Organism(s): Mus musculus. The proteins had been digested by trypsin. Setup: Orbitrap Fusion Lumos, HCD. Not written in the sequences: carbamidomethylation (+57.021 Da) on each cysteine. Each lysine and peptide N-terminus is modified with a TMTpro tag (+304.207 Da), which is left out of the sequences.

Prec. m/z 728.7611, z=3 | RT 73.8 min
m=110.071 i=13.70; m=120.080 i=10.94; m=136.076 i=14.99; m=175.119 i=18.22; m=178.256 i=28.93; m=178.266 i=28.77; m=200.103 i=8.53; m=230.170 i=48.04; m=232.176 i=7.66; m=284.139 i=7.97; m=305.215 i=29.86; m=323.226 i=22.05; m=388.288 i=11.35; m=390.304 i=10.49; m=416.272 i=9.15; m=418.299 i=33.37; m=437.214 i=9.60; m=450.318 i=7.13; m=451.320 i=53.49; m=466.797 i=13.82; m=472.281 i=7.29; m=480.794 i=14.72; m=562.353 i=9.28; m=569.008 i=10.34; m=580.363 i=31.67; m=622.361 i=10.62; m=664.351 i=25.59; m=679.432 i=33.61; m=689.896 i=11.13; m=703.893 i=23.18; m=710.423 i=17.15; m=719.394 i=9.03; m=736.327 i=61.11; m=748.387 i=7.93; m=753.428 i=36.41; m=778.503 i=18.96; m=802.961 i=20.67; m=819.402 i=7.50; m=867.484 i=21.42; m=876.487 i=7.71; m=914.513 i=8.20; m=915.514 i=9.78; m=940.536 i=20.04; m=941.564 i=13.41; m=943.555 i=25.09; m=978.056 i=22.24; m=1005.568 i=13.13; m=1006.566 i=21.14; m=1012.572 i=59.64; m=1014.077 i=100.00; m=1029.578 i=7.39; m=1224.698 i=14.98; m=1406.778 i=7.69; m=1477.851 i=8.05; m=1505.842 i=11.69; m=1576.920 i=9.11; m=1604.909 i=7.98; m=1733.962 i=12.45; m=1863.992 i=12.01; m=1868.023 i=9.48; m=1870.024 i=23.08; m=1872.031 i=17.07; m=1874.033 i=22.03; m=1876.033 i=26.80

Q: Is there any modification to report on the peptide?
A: No reportable modification.

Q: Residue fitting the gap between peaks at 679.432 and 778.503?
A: Subtraction gives 99.071, which matches the residue mass of valine (V) (99.068).

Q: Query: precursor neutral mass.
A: 2183.261 Da, which is the difference m/z − 1.00728 multiplied by 3.

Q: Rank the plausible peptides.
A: ISGLREPWYVVEK
Estimated confidence: secure

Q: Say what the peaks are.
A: y1 at 451.320, b10^2 at 753.428, y3 at 679.432, b1 at 418.299, y2 at 580.363, cleaved tag at 305.215, b6-17 at 943.555, b9^2 at 703.893, b12^2 at 867.484, b11^2 at 802.961, y4 at 778.503, imm. Y at 136.076, y7 at 1224.698, b6^2 at 480.794, y5 at 941.564, b12 at 1733.962, b10 at 1505.842, b8^2 at 622.361, a1 at 390.304, b3 at 562.353, b5^2 at 416.272, a11 at 1576.920, a10 at 1477.851, b11 at 1604.909, b9 at 1406.778, b6-17^2 at 472.281